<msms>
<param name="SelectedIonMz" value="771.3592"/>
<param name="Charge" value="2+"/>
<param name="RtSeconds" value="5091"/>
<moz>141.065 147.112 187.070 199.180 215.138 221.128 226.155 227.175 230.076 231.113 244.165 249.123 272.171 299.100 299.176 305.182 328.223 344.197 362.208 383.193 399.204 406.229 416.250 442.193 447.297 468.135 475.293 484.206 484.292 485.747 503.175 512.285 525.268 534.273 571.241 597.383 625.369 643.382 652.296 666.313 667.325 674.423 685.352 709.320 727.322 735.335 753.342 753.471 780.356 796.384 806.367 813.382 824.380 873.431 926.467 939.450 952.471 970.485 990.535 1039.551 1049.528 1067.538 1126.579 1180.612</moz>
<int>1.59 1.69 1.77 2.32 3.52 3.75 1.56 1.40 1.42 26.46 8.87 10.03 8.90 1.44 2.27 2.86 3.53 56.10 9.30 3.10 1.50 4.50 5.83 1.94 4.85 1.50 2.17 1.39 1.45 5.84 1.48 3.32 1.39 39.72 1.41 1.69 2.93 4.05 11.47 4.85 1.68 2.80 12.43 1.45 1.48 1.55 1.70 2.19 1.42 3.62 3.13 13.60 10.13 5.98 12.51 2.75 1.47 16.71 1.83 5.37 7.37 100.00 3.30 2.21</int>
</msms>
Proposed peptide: ADDNSLLFMETSAK
P(correct): 90%
Mods: none
Calculated monoisotopic mass: 1540.7079 Da
Share of listed intensity explained: 11%
Measured neutral mass: 1540.704 Da
Cleavage: one end was not made by the enzyme
Peak labels: 147.112 [y1], 187.070 [b2], 305.182 [y3], 406.229 [y4], 503.175 [b5], 666.313 [y6], 813.382 [y7], 926.467 [y8], 1039.551 [y9], 1126.579 [y10]

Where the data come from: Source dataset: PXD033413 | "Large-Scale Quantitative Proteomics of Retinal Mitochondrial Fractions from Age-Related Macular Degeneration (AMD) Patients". Sample: Homo sapiens. Proteolytic enzyme: trypsin. Acquired on Orbitrap Fusion Lumos.